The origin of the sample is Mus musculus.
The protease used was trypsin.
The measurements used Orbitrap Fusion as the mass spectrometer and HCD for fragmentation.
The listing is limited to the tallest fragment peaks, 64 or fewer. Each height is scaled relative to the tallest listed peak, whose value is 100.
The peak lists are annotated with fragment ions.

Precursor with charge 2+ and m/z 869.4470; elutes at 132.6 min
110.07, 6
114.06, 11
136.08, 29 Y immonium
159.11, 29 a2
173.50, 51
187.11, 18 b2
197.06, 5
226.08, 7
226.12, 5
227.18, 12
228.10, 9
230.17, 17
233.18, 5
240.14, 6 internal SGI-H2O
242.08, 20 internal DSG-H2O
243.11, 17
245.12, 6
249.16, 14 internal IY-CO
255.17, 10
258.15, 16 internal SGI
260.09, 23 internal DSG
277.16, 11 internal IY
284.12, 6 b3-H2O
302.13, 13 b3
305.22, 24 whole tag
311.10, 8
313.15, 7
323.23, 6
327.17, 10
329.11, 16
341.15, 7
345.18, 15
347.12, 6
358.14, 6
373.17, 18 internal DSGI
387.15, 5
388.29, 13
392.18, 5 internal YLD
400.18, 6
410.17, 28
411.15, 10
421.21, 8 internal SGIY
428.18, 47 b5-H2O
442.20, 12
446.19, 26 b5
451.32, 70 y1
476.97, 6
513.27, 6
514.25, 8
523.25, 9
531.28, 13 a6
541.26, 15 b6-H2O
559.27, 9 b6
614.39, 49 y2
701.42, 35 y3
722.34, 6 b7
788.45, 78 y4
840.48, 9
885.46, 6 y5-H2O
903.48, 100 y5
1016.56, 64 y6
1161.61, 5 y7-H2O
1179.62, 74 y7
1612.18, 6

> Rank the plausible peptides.
#1 SVDSGIYLDSSYK[+304.2071] [high]